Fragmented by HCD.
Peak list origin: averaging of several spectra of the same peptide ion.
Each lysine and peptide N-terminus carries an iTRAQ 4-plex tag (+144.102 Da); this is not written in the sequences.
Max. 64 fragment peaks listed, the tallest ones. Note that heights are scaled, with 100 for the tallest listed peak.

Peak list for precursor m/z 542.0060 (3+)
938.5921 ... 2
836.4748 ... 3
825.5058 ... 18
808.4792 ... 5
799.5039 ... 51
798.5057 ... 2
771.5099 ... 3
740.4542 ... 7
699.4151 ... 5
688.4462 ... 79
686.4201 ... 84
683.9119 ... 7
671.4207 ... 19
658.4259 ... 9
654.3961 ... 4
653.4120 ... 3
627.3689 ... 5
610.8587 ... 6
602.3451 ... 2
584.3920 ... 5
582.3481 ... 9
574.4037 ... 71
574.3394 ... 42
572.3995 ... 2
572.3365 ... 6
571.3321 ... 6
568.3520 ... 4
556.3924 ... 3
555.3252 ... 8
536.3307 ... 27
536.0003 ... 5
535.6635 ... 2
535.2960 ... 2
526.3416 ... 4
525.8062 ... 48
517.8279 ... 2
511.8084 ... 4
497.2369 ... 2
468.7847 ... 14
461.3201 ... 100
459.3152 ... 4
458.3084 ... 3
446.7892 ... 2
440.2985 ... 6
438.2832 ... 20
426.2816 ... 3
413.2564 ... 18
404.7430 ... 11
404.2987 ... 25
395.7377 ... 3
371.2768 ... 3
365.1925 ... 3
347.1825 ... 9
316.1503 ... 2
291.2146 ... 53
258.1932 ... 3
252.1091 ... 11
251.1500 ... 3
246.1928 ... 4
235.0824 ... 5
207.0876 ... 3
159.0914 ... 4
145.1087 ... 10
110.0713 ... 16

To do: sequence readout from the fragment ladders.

Precursor: m/z 542.0060; charge: 3+; neutral mass: 1622.996 Da.

Beginning at water plus a proton (19.018), read the y ions from the C-terminus:
y1 291.2146: +272.1968 = K(+144.10)
y2 404.2987: +113.0841 = L/I
y3 461.3201: +57.0214 = G
y4 574.4037: +113.0836 = L/I
y5 688.4462: +114.0425 = N
y6 825.5058: +137.0596 = H
y7 938.5921: +113.0863 = L/I
Taking the last y ion from MH+ leaves 685.41 = a stretch of undetermined residues

Reading the b ions from the N-terminus, with a proton (1.007) as the start:
b1 258.1932: +257.1859 = L/I with the terminal +144.10
b2 371.2768: +113.0836 = L/I
b3 458.3084: +87.0316 = S
b5 686.4201: +228.1117 = a gap (could be D + L/I, or E + V, or M + P, in either order)
b6 799.5039: +113.0838 = L/I

From these steps alone: LLS<228.1117>LHNLGLK. Read L as L or I.

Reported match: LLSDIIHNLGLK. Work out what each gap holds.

228.1117 = DI (calculated 228.111)
Peptide mass: 1622.996 Da (calculated).

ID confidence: confident
Peak labels: 291.2146: y1, 404.2987: y2, 461.3201: y3, 574.4037: y4, 688.4462: y5, 825.5058: y6, 413.2564: y6²⁺, 938.5921: y7, 526.3416: y8²⁺, 627.3689: y10²⁺, 683.9119: y11²⁺, 258.1932: b1, 371.2768: b2, 458.3084: b3, 686.4201: b5, 799.5039: b6, 468.7847: b7²⁺, 525.8062: b8²⁺, 582.3481: b9²⁺, 610.8587: b10²⁺, 556.3924: y4-H2O, 671.4207: y5-NH3, 808.4792: y6-NH3, 404.7430: y6-NH3²⁺, 517.8279: y8-NH3²⁺, 440.2985: b3-H2O, 555.3252: b4-H2O, 602.3451: b10-NH3²⁺, 658.4259: a5, 771.5099: a6, 536.0003: parent-H2O³⁺, 536.3307: parent-NH3³⁺, 251.1500: int(IH), 252.1091: int(HN), 316.1503: int(LSD), 365.1925: int(IHN), 110.0713: Imm-H, 145.1087: whole tag